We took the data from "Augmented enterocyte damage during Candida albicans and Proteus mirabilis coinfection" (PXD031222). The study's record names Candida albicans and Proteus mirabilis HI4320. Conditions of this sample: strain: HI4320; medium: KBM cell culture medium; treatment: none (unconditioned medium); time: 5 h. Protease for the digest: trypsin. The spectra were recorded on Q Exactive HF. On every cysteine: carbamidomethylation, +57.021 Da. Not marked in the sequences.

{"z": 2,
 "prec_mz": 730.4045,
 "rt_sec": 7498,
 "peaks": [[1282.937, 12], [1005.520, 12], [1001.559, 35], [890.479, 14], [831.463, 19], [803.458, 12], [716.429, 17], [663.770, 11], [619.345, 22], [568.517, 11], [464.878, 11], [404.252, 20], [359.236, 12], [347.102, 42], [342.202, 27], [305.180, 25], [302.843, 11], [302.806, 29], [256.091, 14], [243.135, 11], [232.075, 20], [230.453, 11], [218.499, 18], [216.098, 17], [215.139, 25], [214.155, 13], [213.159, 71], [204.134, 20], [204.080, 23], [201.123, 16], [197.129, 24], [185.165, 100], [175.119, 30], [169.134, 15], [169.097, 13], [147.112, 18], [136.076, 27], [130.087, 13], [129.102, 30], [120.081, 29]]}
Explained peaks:
147.11  y1 +K
204.13  y2 +G
305.18  y3 +T
404.25  y4 +V
619.35  y6 +SQ
803.46  y8 +AL
890.48  y9 +S
1005.52  y10 +D
213.16  b2 +VL
342.20  b3 +E
129.10  y1-H2O
130.09  y1-NH3
185.17  a2
Top candidate: VLELDSALSQVTGK
Estimated probability: 0.99
Share of listed intensity explained: 43% | Bond coverage: 10 of 13 | Protein: Uncharacterized protein (PMI3565, B4EWF7) | Order not shown by the fragments: V1-L2, A7-L8, S9-Q10